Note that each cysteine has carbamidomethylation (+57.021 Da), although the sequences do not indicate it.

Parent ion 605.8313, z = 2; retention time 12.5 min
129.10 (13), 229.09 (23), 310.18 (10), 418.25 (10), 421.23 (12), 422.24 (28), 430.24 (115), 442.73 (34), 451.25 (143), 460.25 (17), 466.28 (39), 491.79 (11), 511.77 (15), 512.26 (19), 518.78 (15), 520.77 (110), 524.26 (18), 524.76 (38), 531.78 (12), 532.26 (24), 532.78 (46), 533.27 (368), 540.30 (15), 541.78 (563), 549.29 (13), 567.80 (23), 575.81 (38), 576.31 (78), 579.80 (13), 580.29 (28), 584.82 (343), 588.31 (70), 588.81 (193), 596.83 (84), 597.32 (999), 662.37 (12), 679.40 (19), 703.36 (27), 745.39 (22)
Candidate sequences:
#1 NNFRGRRYK | 99%
PTMs: none | Formula: C52H83N21O13 | Precursor error: +0.1 ppm | Matched intensity: 42% | Protein: RING-type E3 ubiquitin transferase (LOC113499596, A0A7E5W6Q4) | Position in protein: 15-23 | Protein's organism: Trichoplusia ni
Annotation:
129.10	y(1)-18
229.09	b(2)
310.18	y(2)
418.25	y(6)^2+
442.73	b(7)-17^2+
451.25	b(7)^2+
466.28	y(3)
491.79	y(7)^2+
524.26	b(8)-17^2+
532.26	b(4)
532.78	b(8)^2+
540.30	y(8)-17^2+
596.83	p-18^2+
597.32	p-17^2+
662.37	y(5)-17
679.40	y(5)
745.39	b(6)

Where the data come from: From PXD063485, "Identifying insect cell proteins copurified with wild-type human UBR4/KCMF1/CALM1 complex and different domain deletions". The analysed material came from Trichoplusia ni. The sample: strain: High Five cells; material: purified recombinant human UBR4/KCMF1/CALM1 complex with copurified insect proteins; extract: HisTrap affinity and size-exclusion purification. Peptides were generated by digestion with trypsin. The instrument in this experiment was Orbitrap Exploris 480; ions were fragmented by HCD.